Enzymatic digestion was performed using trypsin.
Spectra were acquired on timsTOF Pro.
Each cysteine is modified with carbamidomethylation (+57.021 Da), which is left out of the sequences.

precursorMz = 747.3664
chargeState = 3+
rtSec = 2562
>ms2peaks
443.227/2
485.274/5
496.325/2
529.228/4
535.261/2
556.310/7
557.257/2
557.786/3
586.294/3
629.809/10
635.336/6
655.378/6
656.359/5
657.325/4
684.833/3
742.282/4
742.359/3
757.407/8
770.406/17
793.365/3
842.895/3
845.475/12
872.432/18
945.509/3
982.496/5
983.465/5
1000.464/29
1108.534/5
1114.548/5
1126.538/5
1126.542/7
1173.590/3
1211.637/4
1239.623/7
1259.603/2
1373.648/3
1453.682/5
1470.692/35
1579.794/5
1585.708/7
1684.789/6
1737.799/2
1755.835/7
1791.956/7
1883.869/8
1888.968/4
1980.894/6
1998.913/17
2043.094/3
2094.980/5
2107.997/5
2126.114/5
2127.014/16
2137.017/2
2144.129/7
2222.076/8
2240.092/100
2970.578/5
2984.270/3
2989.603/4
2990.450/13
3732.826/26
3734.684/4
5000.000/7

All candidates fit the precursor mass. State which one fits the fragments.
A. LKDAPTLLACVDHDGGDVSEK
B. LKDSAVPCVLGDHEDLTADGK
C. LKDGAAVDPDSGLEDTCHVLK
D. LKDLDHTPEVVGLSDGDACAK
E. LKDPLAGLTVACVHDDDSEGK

Option C, LKDGAAVDPDSGLEDTCHVLK. Totals of matched b and y ions: 3 for A, 3 for B, 29 for C, 3 for D and 3 for E.

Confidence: almost certain
Labelled peaks: b5 485.27, y4 496.33, b11 2+ 535.26, b6 556.31, y9 2+ 557.79, y10 2+ 586.29, y11 2+ 629.81, b7 655.38, y5 656.36, b14 2+ 684.83, b15 2+ 742.36, y6 757.41, b8 770.41, y14 2+ 793.37, y15 2+ 842.90, y7 872.43, b10 982.50, y8-H2O 983.47, b12-H2O 1108.53, y9 1114.55, b12 1126.54, a13 1211.64, b13 1239.62, y12 1373.65, y13-NH3 1453.68, y13 1470.69, y14 1585.71, y15 1684.79, y16-H2O 1737.80, y16 1755.84, y18 1883.87, b19 1980.89, y19 1998.91, y20 2127.01, precursor 2240.09